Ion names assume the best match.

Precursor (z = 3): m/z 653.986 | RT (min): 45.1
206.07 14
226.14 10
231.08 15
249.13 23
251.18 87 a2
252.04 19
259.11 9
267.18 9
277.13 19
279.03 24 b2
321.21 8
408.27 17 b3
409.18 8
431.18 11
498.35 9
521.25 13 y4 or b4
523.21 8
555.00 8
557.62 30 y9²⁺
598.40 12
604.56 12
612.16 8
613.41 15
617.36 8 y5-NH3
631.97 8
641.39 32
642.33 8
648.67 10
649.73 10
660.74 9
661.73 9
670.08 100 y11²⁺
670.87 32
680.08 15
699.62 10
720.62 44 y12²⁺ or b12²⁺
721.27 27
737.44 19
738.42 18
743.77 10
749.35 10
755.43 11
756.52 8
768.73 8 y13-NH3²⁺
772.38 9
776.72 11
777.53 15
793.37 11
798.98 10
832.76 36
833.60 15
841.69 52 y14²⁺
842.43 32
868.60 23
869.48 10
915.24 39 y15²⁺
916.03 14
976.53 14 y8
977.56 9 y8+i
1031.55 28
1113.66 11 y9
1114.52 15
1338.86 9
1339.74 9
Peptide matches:
#1 MFEITPQHDLNIMQSR | 0.99
PTMs: none
Molecular formula: C84H134N24O26S2
Monoisotopic mass: 1958.9343 Da
Matched intensity: 39%
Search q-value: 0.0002
Protein: UDP-N-acetylglucosamine 2-epimerase (non-hydrolyzing) (Ccel_0262, B8I569)
Position in protein: 431-446
Species: Ruminiclostridium cellulolyticum
Observed mass: 1958.936 Da

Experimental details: Cleaved with trypsin. Instrument: LTQ Orbitrap Elite, HCD. The fragment scans are low resolution (about ±0.5 m/z).